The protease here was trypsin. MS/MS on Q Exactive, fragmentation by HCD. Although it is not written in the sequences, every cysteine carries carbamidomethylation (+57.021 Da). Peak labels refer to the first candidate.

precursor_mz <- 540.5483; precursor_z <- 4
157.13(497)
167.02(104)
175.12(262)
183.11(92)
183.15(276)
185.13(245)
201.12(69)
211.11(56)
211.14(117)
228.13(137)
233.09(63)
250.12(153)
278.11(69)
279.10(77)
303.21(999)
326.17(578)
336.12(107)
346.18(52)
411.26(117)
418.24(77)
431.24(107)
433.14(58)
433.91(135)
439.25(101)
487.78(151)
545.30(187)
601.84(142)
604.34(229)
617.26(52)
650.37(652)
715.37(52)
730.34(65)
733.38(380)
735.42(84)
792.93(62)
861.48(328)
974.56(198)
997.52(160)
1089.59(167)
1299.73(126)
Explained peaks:
175.12  y1+
303.21  y2+
418.24  y3+
604.34  y5+
733.38  y6+
861.48  y7+
431.24  y7++
974.56  y8+
487.78  y8++
1089.59  y9+
545.30  y9++
601.84  y10++
1299.73  y11+
650.37  y11++
433.91  y11+++
735.42  y13++
792.93  y14++
185.13  b2+
715.37  y6-H2O+
730.34  b7-NH3+
157.13  a2+
183.15  int LP-CO
211.14  int LP
228.13  int LN
250.12  int NY-CO
278.11  int NY
279.10  int YD
326.17  int PLD
336.12  int YDG
439.25  int LPLD
Possible sequences: {"ALLNYDGLPLDIKESVDKR": 0.99}
Modified residues: none
Molecular formula: C96H159N25O31
Theoretical neutral mass: 2158.1634 Da
Precursor mass error: +0.3 ppm
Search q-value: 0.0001
Measured neutral mass: 2158.164 Da
Order taken from the database: A1-L2, L3-Y5, G7-L8, S15-V16